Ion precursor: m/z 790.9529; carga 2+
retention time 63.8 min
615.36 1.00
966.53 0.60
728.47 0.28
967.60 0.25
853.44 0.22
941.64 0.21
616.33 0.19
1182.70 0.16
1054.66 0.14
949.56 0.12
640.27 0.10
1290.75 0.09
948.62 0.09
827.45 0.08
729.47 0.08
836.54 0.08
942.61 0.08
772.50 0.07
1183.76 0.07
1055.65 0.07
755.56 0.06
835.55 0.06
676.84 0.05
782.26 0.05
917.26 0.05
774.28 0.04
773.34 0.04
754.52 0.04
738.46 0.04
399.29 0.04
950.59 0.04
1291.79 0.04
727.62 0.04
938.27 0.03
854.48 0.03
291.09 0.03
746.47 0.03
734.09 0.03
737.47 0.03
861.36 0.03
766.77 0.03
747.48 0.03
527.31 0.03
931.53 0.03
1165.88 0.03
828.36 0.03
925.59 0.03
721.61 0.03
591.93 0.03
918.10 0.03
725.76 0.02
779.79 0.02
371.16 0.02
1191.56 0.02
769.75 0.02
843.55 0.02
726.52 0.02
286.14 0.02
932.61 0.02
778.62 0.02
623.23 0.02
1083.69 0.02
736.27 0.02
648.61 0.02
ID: DIGIQLNVIPQVSGK, 99%
Monoisotopic mass: 1579.8934 Da; Bonds covered: 8 of 14; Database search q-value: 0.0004; Stretches of unproven order: D1-G3, P10-V12, S13-K15
Marked peaks:
615.36  y6
966.53  b9
728.47  y7
967.60  b9 isotope
853.44  b8
941.64  y9
616.33  y6 isotope
1182.70  y11
1054.66  y10
949.56  b9-NH3
640.27  b6
1290.75  b12
948.62  b9-H2O
827.45  y8
729.47  y7 isotope
836.54  b8-NH3
942.61  y9 isotope
1183.76  y11 isotope
1055.65  y10 isotope
835.55  b8-H2O
754.52  b7
399.29  b4
950.59  b9-NH3 isotope
1291.79  b12 isotope
854.48  b8 isotope
291.09  y3
737.47  b7-NH3
527.31  b5
828.36  y8 isotope
591.93  y11^2+
371.16  a4
286.14  b3

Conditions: Sample conditions: run type: fraction series; organism: Methanosaeta and Candidatus Velamenicoccus archaeovorus (enrichment culture); material: cells; medium: methanogenic medium with limonene as carbon source; fraction: gel slice 01. Digestion: trypsin. Recorded with CID fragmentation (instrument: LTQ Orbitrap Velos). Fragments were measured at unit resolution, so match them within 0.5 m/z.